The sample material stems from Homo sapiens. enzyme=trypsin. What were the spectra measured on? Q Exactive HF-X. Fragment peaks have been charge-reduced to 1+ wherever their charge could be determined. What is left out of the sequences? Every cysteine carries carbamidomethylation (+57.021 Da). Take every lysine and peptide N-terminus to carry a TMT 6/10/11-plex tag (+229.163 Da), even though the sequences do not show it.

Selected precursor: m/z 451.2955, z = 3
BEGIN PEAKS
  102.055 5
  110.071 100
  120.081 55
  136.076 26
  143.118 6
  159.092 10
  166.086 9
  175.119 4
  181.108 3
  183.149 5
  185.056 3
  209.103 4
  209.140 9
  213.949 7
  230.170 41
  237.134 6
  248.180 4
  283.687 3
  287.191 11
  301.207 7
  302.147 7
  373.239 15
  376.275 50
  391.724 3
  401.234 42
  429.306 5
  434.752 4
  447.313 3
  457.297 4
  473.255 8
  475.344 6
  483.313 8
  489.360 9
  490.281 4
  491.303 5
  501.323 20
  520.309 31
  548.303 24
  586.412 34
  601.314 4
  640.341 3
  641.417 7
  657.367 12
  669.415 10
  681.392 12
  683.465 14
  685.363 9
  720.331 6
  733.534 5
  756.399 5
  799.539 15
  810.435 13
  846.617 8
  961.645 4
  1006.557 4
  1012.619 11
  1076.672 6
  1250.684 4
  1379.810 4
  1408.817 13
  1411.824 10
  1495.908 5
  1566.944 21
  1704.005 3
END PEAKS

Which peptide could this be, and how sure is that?
* AVTPAPPIK (99%)

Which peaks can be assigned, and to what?
230.17 = cleaved tag; 301.21 = b1; 376.28 = y1; 483.31 = b3-H2O; 489.36 = y2; 501.32 = b3; 586.41 = y3; 641.42 = a5; 669.42 = b5; 683.47 = y4